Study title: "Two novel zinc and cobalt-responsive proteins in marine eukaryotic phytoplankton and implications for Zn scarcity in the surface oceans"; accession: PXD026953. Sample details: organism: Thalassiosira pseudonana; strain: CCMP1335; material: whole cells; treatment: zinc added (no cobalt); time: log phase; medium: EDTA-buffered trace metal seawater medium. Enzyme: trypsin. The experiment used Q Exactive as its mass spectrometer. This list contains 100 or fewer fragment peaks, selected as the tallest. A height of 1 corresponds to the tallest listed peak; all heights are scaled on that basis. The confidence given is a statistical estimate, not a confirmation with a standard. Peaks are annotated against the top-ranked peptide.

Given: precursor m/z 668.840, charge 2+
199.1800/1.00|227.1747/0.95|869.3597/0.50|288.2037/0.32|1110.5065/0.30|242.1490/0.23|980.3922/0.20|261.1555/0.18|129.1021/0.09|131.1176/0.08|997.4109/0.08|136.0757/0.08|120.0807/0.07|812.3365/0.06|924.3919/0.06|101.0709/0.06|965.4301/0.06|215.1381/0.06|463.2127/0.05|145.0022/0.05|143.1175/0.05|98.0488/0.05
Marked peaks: y2+ +NK (261.1555); y4+ +SD (463.2127); y7+ +SDF (812.3365); y8+ +G (869.3597); y9+ +Q (997.4109); y10+ +L (1110.5065); b2+ +II (227.1747); y1-H2O+ (129.1021); y9-NH3+ (980.3922); a2+ (199.1800); internal LQ (242.1490); imm Q (101.0709); imm F (120.0807)
Proposed sequence: IILQGSDFSDNK
Match probability: 99%
Runners-up: none
Modified residues: none
Explained intensity: 82%
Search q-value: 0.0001
Neutral mass: 1335.665 Da